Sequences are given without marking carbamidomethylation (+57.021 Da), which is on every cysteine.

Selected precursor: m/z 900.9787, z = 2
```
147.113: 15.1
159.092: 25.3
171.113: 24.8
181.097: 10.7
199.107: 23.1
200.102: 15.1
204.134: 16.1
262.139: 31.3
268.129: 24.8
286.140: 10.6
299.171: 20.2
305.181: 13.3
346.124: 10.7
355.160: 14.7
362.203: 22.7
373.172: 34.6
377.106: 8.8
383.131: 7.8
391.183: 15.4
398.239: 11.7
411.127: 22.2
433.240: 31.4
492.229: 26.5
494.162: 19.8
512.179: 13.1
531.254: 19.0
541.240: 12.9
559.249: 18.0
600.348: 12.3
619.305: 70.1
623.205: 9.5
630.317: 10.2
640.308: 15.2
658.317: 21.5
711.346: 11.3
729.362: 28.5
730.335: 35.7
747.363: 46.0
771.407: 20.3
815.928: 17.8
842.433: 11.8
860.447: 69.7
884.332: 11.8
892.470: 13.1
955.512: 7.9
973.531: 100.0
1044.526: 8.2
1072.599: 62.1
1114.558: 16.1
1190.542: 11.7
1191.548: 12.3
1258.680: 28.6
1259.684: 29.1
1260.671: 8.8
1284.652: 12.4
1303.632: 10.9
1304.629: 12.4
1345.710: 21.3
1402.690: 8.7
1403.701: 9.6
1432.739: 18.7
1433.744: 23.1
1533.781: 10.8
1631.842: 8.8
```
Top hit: VAPTSSWVLIQGEAGTGK
Chance of being right: 99%
Precursor mass error: +0.6 ppm | Intensity explained: 68% | Backbone bonds with an ion: 15 of 17 | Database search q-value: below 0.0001 | Measured neutral mass: 1799.943 Da
Fragment matches:
y10: 973.531
y7: 619.305
y9: 860.447
y11: 1072.599
y8: 747.363
y8-NH3: 730.335
internal PTSS: 373.172
y5: 433.240
y12 isotope: 1259.684
y12: 1258.680
b7: 729.362
immonium W: 159.092
internal PTS-H2O: 268.129
b2: 171.113
y14 isotope: 1433.744
internal PT: 199.107
y4: 362.203
internal PTSSWV: 658.317
y13: 1345.710
internal IQG: 299.171
y14: 1432.739
internal PTSSW: 559.249
y16++: 815.928
y2: 204.134
y1: 147.113
y3: 305.181
parent-NH3++: 892.470
y9-H2O: 842.433
b7-H2O: 711.346
y15: 1533.781
internal PT-H2O: 181.097
internal PTS: 286.140
y10-H2O: 955.512

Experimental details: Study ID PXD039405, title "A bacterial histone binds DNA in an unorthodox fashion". Recorded for this sample: organism: Bdellovibrio bacteriovorus; material: cells; extract: whole cell extract; method: Q Exactive, HCD, 120 min gradient. For digestion, trypsin was used. The technique used to fragment the peptides was HCD.